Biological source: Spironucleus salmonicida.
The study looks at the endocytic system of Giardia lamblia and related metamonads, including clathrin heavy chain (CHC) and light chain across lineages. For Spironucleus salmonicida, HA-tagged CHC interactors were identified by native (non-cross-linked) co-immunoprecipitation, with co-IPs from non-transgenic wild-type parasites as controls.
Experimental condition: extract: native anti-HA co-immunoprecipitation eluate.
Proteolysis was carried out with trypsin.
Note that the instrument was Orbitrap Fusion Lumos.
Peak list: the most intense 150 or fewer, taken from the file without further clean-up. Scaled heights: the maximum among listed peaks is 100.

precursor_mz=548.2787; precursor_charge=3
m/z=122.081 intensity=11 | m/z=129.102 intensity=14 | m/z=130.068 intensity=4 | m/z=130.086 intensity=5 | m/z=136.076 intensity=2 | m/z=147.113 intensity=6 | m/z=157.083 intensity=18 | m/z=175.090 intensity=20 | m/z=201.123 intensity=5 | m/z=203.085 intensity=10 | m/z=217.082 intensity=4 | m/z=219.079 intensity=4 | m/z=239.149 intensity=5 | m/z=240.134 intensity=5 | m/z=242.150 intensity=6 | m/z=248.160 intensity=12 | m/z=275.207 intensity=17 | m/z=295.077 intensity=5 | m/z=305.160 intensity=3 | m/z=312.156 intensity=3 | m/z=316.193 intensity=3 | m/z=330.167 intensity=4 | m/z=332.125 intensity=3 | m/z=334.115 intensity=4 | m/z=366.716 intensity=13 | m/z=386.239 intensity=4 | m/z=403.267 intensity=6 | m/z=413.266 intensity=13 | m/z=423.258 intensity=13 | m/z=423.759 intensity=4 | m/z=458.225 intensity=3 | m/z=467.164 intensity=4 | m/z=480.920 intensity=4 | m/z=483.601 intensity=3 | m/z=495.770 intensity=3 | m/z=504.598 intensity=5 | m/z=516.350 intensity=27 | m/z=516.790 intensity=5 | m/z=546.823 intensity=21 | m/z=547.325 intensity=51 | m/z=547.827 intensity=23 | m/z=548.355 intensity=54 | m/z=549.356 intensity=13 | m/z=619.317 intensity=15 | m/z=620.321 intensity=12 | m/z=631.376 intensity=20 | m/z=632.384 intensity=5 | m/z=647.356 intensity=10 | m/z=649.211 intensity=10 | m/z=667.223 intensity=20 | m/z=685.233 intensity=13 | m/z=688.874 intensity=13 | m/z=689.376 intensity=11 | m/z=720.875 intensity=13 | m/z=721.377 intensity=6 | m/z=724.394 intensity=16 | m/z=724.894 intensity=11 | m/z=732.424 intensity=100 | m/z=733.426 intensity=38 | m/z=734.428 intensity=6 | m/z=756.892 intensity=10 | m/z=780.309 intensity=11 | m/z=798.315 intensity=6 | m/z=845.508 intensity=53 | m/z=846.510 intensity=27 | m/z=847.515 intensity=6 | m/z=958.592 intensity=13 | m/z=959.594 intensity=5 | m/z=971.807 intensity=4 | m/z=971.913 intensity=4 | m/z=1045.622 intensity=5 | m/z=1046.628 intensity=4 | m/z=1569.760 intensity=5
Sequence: MAM(ox)M(ox)TSIITDLQKK
Match confidence: 95%
Theoretical neutral mass: 1641.8140 Da | Precursor mass error: +0.2 ppm | Matched intensity: 63% | Bond coverage: 12 of 13 | From protein: Clathrin heavy chain (SS50377_14164, V6LQ88) | Protein positions: 1819-1832 | Taxon: Spironucleus salmonicida | Precursor neutral mass: 1641.814 Da | Order not fixed by the main ion series: M4-T5
Fragment assignments:
147.11,y(1)+
275.21,y(2)+
403.27,y(3)+
516.35,y(4)+
631.38,y(5)+
316.19,y(5)++
732.42,y(6)+
366.72,y(6)++
845.51,y(7)+
423.26,y(7)++
958.59,y(8)+
1045.62,y(9)+
647.36,y(11)++
720.88,y(12)++
480.92,y(12)+++
504.60,y(13)+++
203.09,b(2)+
685.23,b(6)+
798.32,b(7)+
129.10,y(1)-H2O+
130.09,y(1)-NH3+
386.24,y(3)-NH3+
688.87,y(12)-CH4SO++
667.22,b(6)-H2O+
780.31,b(7)-H2O+
175.09,a(2)+
201.12,int(SI)
217.08,int(TD)
219.08,int(AM(ox))
242.15,int(LQ)
295.08,int(M(ox)M(ox))
312.16,int(ITD-H2O)
330.17,int(ITD)
458.23,int(TDLQ)
467.16,int(AM(ox)M(ox)T)
423.76,y(7)++ isotope
632.38,y(5)+ isotope
689.38,y(12)-CH4SO++ isotope
721.38,y(12)++ isotope
733.43,y(6)+ isotope
734.43,y(6)+ 2nd isotope
846.51,y(7)+ isotope
847.52,y(7)+ 2nd isotope
959.59,y(8)+ isotope
1046.63,y(9)+ isotope